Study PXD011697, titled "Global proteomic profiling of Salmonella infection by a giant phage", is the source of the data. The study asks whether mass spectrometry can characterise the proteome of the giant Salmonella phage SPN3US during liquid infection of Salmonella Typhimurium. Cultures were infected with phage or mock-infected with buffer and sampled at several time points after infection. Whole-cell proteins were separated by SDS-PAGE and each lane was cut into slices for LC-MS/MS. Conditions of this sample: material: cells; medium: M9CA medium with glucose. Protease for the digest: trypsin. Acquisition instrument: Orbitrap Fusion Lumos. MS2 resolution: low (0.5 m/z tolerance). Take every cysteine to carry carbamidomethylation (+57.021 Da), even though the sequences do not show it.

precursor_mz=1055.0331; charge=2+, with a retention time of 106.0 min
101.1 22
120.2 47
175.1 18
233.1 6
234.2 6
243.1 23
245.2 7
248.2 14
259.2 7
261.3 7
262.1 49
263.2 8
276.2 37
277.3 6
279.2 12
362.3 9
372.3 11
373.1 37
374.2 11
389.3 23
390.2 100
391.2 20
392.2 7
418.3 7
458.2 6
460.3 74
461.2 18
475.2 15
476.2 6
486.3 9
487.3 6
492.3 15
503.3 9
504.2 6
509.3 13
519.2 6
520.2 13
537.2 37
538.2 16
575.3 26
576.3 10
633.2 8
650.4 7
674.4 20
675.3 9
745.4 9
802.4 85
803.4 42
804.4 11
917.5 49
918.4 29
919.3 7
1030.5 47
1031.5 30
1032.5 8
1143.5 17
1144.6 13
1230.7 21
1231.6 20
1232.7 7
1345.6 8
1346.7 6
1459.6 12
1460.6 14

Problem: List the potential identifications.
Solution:
1. FNQFINDSLLDGAVDALTR: near certain

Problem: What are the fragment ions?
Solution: 175.1: y1; 276.2: y2; 389.3: y3; 460.3: y4; 575.3: y5; 674.4: y6; 745.4: y7; 802.4: y8; 917.5: y9; 1030.5: y10; 1143.5: y11; 1230.7: y12; 1345.6: y13; 1459.6: y14; 262.1: b2; 390.2: b3; 537.2: b4; 650.4: b5; 259.2: y2-NH3; 245.2: b2-NH3; 373.1: b3-NH3; 519.2: b4-H2O; 520.2: b4-NH3; 633.2: b5-NH3; 509.3: a4; 372.3: y3-NH3 or b3-H2O; 374.2: b3-NH3 M+1; 391.2: b3 M+1; 461.2: y4 M+1; 538.2: b4 M+1; 576.3: y5 M+1; 675.3: y6 M+1; 803.4: y8 M+1; 918.4: y9 M+1; 1031.5: y10 M+1; 1144.6: y11 M+1; 1231.6: y12 M+1

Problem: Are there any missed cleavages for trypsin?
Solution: There are none.

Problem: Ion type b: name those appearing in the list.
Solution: b2, b3, b4 and b5.

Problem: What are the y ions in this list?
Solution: y1, y2, y3, y4, y5, y6, y7, y8, y9, y10, y11, y12, y13 and y14.